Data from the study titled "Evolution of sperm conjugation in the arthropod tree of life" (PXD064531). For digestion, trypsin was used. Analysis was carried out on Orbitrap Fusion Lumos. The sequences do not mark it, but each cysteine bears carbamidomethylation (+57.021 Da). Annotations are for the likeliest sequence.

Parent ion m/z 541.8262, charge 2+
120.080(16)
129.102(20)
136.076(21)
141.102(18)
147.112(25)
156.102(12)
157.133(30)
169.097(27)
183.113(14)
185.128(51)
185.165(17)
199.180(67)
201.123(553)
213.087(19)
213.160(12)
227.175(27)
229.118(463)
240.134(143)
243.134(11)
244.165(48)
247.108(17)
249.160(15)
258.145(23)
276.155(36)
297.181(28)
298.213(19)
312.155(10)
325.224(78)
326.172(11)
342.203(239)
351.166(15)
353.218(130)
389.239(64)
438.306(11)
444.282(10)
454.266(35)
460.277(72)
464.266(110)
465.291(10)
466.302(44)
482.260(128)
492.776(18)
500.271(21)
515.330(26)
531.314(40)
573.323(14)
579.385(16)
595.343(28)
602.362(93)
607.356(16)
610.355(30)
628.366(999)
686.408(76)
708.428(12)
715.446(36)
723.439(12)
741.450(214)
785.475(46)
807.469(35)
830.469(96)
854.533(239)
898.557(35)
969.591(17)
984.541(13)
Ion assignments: y1-H2O 129.102, internal PA-CO 141.102, y1 147.112, internal AL-CO 157.133, internal PA 169.097, internal AL 185.128, internal IL-CO 199.180, a2 201.123, internal IL 227.175, b2 229.118, internal PAA 240.134, internal LE 243.134, y2-H2O 258.145, y2 276.155, b3 342.203, internal IPAA 353.218, y3 389.239, y4 460.277, internal PAALE 482.260, y5 531.314, y6-H2O 610.355, y6 628.366, y7-H2O 723.439, y7 741.450, y8 854.533
Possible peptides:
1. DILIPAALEK 99%
Mods: none
Elemental formula: C50H87N11O15
Precursor mass error: -0.4 ppm
Cleavages seen: 8 of 9
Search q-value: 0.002
Precursor neutral mass: 1081.638 Da
Stretches of unproven order: D1-I2